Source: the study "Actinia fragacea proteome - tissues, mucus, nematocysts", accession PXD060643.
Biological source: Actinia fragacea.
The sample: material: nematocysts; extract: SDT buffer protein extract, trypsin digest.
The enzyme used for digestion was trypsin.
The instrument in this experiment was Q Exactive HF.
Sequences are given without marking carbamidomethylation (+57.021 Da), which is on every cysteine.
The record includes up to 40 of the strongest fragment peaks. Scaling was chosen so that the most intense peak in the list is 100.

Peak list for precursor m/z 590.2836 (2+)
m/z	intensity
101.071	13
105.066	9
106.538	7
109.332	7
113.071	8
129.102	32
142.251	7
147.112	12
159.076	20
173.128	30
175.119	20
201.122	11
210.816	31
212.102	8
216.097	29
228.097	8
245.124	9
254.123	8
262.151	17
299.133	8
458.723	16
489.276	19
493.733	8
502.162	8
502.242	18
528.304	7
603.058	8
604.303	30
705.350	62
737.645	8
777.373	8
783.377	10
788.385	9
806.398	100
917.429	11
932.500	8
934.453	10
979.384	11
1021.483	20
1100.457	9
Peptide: ASSQTTDNLSR
Reliability: 99%
Modified residues: none; Calculated mass: 1178.5527 Da; Error: -0.1 ppm; Intensity explained: 67%; Protein: Microtubule-associated protein RP/EB family member 1-like (LOC116288783, A0A6P8H7L8); Precursor neutral mass: 1178.553 Da; Specificity: one end was not made by the enzyme; Stretches of unproven order: A1-S2, N8-L9
Identified fragments: 175.119 [y(1)], 262.151 [y(2)], 489.276 [y(4)], 604.303 [y(5)], 705.350 [y(6)], 806.398 [y(7)], 934.453 [y(8)], 1021.483 [y(9)], 159.076 [b(2)], 245.124 [y(2)-NH3], 788.385 [y(7)-H2O], 917.429 [y(8)-NH3], 458.723 [y(8)-H2O++], 502.242 [y(9)-H2O++], 228.097 [b(3)-H2O], 173.128 [int. LS-CO], 201.122 [int. LS], 216.097 [int. SQ], 101.071 [imm(Q)]